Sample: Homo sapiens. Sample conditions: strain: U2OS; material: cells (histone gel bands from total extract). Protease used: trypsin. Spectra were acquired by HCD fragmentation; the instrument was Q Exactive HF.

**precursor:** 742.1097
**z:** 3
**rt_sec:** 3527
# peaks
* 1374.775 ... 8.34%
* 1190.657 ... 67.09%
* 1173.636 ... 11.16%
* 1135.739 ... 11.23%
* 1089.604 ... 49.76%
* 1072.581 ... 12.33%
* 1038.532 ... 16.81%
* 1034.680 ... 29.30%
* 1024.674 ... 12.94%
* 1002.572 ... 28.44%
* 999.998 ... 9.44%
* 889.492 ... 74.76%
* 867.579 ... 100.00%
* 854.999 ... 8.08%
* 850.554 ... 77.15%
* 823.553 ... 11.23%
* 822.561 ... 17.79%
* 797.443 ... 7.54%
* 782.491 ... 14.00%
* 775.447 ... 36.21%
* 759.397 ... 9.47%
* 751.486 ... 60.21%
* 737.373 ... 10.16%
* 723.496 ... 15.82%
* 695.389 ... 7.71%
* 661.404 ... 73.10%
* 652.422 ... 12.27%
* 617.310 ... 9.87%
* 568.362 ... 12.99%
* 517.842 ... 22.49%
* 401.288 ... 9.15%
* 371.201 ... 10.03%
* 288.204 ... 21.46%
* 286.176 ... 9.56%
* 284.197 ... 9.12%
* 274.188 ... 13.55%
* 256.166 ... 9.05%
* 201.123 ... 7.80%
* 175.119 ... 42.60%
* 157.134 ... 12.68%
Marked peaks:
157.134 a1
175.119 y1
201.123 int SL
284.197 int VK(prop)
286.176 b2
288.204 y2
401.288 y3
517.842 b8++
568.362 b9++
652.422 b5
661.404 y5
751.486 b6
775.447 y6
822.561 a7
850.554 b7
889.492 y7
1002.572 y8
1034.680 b8
1072.581 y9-NH3
1089.604 y9
1173.636 y10-NH3
1190.657 y10
1374.775 y11
Shortlist:
- (prop)-KTRPLVVK(prop)TSLNNPYIIR: 45%
- K(prop)TRPLVVK(prop)TSLNNPYIIR: 40%
Same sequence; the site is what is uncertain.
Protein: Ribonuclease P protein subunit p38 (RPP38, P78345)